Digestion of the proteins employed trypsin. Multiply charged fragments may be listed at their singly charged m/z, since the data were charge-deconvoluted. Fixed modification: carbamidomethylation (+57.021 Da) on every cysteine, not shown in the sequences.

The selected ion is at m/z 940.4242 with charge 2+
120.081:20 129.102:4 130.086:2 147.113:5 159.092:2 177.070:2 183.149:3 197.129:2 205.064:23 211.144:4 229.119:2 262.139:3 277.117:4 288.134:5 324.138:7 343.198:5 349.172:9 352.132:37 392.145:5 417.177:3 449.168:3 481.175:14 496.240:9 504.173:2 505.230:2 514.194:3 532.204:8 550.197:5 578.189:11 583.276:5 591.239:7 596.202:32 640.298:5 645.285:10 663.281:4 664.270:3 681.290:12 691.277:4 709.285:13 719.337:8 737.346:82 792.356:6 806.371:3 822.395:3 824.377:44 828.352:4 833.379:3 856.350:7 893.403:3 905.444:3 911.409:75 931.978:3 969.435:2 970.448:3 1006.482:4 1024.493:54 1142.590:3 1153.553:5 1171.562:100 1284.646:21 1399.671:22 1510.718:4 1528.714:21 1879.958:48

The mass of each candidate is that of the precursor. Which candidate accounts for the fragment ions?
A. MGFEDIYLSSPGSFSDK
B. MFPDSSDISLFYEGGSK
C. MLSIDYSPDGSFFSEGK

The answer is A.

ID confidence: 99%
Assignments: {"147.113": "y1", "262.139": "y2", "349.172": "y3", "496.240": "y4", "583.276": "y5", "640.298": "y6", "737.346": "y7", "824.377": "y8", "911.409": "y9", "1024.493": "y10", "856.350": "b7", "969.435": "b8", "129.102": "y1-H2O", "130.086": "y1-NH3", "719.337": "y7-H2O", "806.371": "y8-H2O", "893.403": "y9-H2O", "1006.482": "y10-H2O", "229.119": "DI internal", "277.117": "FE internal", "392.145": "FED internal", "449.168": "GFED internal", "505.230": "FEDI internal", "591.239": "PGSFSD internal", "120.081": "Imm-F"}